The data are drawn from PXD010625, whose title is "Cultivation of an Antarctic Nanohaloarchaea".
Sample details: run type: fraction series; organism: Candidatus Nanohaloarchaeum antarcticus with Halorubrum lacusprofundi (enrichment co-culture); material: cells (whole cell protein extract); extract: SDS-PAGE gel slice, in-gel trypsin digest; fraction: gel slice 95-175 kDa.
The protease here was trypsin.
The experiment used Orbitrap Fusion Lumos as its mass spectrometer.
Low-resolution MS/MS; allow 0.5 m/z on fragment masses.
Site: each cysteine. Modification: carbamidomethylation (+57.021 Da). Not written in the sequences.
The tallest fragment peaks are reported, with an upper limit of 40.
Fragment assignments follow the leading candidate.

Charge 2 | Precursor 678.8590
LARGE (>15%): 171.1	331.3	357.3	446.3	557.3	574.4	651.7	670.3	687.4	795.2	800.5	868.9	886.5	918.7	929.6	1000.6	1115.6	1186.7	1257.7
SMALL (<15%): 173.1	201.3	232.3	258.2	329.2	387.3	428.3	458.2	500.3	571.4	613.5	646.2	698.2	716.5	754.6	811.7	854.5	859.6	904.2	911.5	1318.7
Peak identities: y2 232.3; y3 331.3; y4 446.3; y5 574.4; y6 687.4; y7 800.5; y8 929.6; y9 1000.6; y10 1115.6; y11 1186.7; y12 1257.7; b2 171.1; b4 357.3; b5 428.3; b6 557.3; b9 911.5; a4 329.2
First choice: VAADAELLQDVGR 99%
Modified residues: none | Calculated monoisotopic mass: 1355.7045 Da | Matched intensity: 68% | Cleavages seen: 11 of 12 | Stretches of unproven order: G12-R13